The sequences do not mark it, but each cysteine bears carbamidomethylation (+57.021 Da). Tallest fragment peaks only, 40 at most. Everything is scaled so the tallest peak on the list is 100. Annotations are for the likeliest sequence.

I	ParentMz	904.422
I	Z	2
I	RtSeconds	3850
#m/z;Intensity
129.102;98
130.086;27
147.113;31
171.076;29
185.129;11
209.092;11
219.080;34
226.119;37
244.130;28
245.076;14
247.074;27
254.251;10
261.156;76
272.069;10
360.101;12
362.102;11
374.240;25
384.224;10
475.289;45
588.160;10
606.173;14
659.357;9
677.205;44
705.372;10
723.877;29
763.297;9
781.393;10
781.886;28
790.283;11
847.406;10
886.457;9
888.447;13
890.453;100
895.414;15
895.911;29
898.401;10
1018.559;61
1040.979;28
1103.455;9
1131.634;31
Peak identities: 147.11 (y1+); 261.16 (y2+); 374.24 (y3+); 475.29 (y4+); 705.37 (y6+); 890.45 (y8+); 1018.56 (y9+); 1131.63 (y10+); 659.36 (y12++); 723.88 (y13++); 781.39 (y14++); 247.07 (b2+); 362.10 (b3+); 606.17 (b5+); 677.21 (b6+); 790.28 (b7+); 1103.46 (b10+); 129.10 (y1-H2O+); 130.09 (y1-NH3+); 244.13 (y2-NH3+); 588.16 (b5-H2O+); 219.08 (a2+); 895.41 (p-H2O++); 895.91 (p-NH3++); 185.13 (internal AL); 245.08 (internal DE); 360.10 (internal DED)
Peptide: DMDEDALKGQTETLNK
Assignment confidence: very high, 99%
Competing matches: n/a
Modified residues: none
Molecular formula: C73H122N20O31S
Calculated mass: 1806.8306 Da
Explained intensity: 80%
Observed mass: 1806.829 Da
Residues the ladder does not order: D1-M2, G9-Q10, T11-E12

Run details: organism=Nematostella vectensis. Proteolysis: trypsin. Instrument: Q Exactive (fragmentation by HCD).